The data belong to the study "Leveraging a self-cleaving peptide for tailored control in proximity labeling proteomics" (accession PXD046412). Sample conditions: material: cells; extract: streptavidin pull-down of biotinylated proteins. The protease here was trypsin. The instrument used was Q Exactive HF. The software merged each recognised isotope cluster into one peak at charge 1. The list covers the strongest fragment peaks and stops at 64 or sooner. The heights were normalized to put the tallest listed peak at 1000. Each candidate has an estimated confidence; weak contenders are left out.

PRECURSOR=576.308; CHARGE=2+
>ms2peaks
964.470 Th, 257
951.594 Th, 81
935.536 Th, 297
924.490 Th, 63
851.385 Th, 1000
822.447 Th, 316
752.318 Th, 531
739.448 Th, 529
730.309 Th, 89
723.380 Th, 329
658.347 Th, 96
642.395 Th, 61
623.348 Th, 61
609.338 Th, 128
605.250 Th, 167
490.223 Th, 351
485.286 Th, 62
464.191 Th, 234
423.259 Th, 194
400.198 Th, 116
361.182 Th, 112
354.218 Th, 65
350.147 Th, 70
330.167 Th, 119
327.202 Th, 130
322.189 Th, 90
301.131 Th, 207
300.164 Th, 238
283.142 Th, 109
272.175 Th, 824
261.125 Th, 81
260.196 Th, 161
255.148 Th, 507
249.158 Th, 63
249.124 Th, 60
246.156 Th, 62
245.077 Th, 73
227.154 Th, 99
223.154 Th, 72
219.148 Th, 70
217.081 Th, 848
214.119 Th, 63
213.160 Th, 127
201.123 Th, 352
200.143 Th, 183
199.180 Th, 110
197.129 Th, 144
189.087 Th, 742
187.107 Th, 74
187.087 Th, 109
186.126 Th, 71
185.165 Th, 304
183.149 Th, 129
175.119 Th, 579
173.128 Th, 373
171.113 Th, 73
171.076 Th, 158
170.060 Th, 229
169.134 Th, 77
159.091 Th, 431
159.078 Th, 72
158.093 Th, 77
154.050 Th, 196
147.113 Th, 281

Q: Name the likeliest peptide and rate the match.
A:
1. SELVNWYLK 0.99

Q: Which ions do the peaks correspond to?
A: y1 at 147.11, imm W at 159.09, a2 at 189.09, b2 at 217.08, y2 at 260.20, internal-LVN at 327.20, b3 at 330.17, internal-VNW at 400.20, y3 at 423.26, internal-NWY at 464.19, y4 at 609.34, y5 at 723.38, y6 at 822.45, y7 at 935.54